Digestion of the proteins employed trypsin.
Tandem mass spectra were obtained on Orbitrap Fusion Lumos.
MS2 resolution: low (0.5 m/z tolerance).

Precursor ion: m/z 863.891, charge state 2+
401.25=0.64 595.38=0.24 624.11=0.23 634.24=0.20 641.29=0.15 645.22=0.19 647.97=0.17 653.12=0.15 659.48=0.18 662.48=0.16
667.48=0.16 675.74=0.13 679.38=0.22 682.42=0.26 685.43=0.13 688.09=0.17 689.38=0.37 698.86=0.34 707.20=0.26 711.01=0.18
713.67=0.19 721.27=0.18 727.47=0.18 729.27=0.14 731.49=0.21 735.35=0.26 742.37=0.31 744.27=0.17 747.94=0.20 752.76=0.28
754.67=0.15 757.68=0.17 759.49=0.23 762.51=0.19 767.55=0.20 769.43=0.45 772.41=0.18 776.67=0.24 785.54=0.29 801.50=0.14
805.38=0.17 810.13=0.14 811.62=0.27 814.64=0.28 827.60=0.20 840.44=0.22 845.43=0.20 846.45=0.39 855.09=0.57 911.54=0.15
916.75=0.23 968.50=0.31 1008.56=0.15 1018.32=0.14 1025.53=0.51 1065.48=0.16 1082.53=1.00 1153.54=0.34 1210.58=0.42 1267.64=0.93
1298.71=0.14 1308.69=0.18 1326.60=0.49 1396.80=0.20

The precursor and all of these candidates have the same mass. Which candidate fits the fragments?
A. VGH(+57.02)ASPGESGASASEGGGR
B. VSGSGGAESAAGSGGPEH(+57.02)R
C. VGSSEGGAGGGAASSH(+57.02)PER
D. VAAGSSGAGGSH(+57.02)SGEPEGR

Answer: C

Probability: 0.90
Ions assigned: y3 (401.25), y4 (595.38), b8 (645.22), y5 (682.42), y15^2+ (698.86), y16^2+ (742.37), b10 (759.49), y6 (769.43), y18^2+ (814.64), y7 (840.44), p-H2O^2+ (855.09), y8 (911.54), y9 (968.50), y10 (1025.53), y11-NH3 (1065.48), y11 (1082.53), y12 (1153.54), y13 (1210.58), y14 (1267.64), b16-H2O (1308.69), b16 (1326.60), y15 (1396.80)